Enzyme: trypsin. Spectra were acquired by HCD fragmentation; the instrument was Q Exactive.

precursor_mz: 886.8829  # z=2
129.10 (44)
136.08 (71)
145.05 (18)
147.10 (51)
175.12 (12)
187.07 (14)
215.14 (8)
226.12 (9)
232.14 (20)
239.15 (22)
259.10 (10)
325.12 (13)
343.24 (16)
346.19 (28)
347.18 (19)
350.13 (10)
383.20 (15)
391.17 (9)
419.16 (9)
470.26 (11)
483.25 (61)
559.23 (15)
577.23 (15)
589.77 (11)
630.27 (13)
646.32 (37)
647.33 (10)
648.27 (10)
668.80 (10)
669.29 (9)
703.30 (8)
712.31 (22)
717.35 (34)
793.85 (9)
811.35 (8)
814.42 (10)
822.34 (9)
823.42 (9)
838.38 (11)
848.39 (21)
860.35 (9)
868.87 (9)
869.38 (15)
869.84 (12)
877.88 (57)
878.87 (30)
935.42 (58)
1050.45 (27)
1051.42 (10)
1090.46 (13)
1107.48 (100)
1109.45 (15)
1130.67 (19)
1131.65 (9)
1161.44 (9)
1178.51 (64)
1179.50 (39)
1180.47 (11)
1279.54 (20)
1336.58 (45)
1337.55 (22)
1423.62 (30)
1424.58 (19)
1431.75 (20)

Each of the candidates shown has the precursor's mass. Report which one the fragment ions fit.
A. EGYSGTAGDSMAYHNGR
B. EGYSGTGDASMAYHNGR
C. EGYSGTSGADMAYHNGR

Choose A, EGYSGTAGDSMAYHNGR. Counting the matched b and y ions gives 20 for A, 18 for B and 17 for C.

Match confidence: 99%
Fragment ions: {"136.08": "imm. Y", "175.12": "y1", "187.07": "b2", "232.14": "y2", "346.19": "y3", "350.13": "b3", "419.16": "b4-H2O", "483.25": "y4", "577.23": "b6-H2O", "589.77": "y11 2+", "646.32": "y5", "648.27": "b7-H2O", "668.80": "y13 2+", "703.30": "y14-H2O 2+", "712.31": "y14 2+", "717.35": "y6", "793.85": "y15 2+", "822.34": "y16 2+", "848.39": "y7", "877.88": "prec-H2O 2+", "935.42": "y8", "1050.45": "y9", "1090.46": "y10-NH3", "1107.48": "y10", "1178.51": "y11", "1279.54": "y12", "1336.58": "y13", "1423.62": "y14"}